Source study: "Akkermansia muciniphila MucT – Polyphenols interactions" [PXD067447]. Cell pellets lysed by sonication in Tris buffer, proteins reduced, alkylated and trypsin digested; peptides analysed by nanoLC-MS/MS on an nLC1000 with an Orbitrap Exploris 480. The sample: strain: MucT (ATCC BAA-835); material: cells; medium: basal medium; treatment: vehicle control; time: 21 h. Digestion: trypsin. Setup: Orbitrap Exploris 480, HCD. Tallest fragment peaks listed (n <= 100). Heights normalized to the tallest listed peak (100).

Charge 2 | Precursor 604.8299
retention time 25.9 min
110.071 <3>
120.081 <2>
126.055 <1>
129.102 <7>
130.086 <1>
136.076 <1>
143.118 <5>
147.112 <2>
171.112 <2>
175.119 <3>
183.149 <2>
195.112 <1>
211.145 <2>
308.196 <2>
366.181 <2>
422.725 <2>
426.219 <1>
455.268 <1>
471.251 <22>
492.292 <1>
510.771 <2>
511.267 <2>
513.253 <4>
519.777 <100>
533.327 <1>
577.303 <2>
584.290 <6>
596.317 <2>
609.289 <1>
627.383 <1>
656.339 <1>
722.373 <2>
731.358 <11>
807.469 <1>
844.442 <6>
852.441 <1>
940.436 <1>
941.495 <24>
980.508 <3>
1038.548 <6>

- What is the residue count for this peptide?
  Peptide length = 12 residues.

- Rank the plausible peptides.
  GLPPLFASHGGR
ID confidence: 0.99

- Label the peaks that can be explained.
  519.777: y_10++, 941.495: y_9, 471.251: y_9++, 731.358: y_7, 844.442: y_8, 584.290: y_6, 1038.548: y_10, 143.118: a_2, 513.253: y_5, 110.071: imm(H), 175.119: y_1, 183.149: internal-LP-CO, 422.725: y_8++, 211.145: internal-LP, 120.081: imm(F), 308.196: internal-LPP, 511.267: y_10-NH3++, 510.771: y_10-H2O++, 366.181: y_7++, 171.112: b_2, 596.317: parent-NH3++, 426.219: y_4, 455.268: internal-PPLF, 195.112: internal-PP

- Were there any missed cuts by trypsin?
  Zero.

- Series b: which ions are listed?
  b2.

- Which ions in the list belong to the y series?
  y1, y4, y5, y6, y7, y8, y9 and y10.

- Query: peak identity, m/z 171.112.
  The identity of the m/z 171.112 peak is b_2: the first 2 residues (GL), charge 1+.